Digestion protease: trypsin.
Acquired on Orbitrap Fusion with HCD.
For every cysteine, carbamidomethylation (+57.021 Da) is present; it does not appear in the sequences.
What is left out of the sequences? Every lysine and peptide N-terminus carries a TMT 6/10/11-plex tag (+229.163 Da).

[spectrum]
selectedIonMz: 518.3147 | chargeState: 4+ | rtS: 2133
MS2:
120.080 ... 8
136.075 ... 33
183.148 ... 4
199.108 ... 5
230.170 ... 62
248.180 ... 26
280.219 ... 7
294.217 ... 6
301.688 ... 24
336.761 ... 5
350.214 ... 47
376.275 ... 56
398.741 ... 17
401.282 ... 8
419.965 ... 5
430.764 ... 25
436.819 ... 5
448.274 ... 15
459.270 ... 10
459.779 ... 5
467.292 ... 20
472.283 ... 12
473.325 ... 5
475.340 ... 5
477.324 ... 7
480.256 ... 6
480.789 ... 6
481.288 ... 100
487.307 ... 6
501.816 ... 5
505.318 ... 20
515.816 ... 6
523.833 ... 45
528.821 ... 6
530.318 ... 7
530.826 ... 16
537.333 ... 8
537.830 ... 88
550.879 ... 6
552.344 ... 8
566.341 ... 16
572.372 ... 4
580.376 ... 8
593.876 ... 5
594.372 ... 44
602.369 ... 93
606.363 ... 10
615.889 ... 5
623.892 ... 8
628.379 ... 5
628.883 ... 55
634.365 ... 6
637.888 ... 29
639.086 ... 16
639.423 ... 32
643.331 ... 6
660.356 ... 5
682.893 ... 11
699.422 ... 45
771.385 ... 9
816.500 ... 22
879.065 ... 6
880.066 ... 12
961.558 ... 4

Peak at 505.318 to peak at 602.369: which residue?
The spacing comes out at 97.051. That corresponds to proline (P), residue mass 97.053.

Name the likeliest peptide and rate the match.
1) GKSETILSPPPEK, probability 0.99

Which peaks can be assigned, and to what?
intact tag = 230.170; y3^2+ = 301.688; y4^2+ = 350.214; y1 = 376.275; y5^2+ = 398.741; b4^2+ = 430.764; b5-18^2+ = 472.283; b5^2+ = 481.288; y2-18 = 487.307; y2 = 505.318; b6-18^2+ = 528.821; b6^2+ = 537.830; b7^2+ = 594.372; y3 = 602.369; b8-18^2+ = 628.883; b8^2+ = 637.888; y4 = 699.422

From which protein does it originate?
Core histone macro-H2A.2 (MACROH2A2, Q9P0M6), residues 122 to 134.